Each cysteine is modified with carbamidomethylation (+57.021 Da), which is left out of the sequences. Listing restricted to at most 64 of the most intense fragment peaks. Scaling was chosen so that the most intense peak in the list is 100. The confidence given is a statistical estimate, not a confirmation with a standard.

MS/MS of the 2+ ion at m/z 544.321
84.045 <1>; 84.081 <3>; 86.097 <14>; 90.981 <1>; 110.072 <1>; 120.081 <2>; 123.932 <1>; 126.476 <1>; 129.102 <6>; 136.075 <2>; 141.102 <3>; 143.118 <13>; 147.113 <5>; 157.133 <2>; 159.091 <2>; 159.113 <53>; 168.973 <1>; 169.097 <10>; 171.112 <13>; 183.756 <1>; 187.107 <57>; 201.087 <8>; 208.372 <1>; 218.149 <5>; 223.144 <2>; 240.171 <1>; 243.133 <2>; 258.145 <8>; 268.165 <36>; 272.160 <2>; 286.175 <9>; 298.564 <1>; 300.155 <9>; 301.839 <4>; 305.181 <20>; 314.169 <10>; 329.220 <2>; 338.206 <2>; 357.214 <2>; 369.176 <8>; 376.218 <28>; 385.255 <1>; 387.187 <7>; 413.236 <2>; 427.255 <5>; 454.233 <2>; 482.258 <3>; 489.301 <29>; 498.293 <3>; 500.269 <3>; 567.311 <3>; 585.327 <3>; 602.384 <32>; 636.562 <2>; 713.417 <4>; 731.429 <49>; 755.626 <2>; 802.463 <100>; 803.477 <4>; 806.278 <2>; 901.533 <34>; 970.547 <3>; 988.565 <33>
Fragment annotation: 147.113 y1, 218.149 y2, 305.181 y3, 376.218 y4, 489.301 y5, 602.384 y6, 731.429 y7, 802.463 y8, 901.533 y9, 988.565 y10, 187.107 b2, 286.175 b3, 357.214 b4, 129.102 y1-H2O, 713.417 y7-H2O, 970.547 y10-H2O, 169.097 b2-H2O, 268.165 b3-H2O, 159.113 a2, 329.220 a4, 143.118 int. VA-CO, 171.112 int. VA, 201.087 int. AE, 243.133 int. EI, 258.145 int. SVA, 272.160 int. IAS, 300.155 int. VAE, 314.169 int. AEI, 387.187 int. SVAE, 413.236 int. VAEI, 427.255 int. AEII, 84.045 Imm-E-H2O, 84.081 Imm-K-NH3, 86.097 Imm-L/I
Best match: VSVAEIIASAK (near certain)
PTMs: none | Calculated mass: 1086.6285 Da | Explained intensity: 90% | Cleavages seen: 10 of 10 | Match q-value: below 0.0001 | Organism: Sordaria macrospora | Precursor neutral mass: 1086.627 Da | Stretches of unproven order: none

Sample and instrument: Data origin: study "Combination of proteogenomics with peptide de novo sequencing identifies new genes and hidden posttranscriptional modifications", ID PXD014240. The sample was obtained from Sordaria macrospora. Sample details: strain: R19027 (wild type); genotype: wild type; genome: PRJNA391581; material: mycelium; time: 7 days; medium: BMM liquid medium; method: trypsin digestion, pH 8. Cleavage enzyme: trypsin.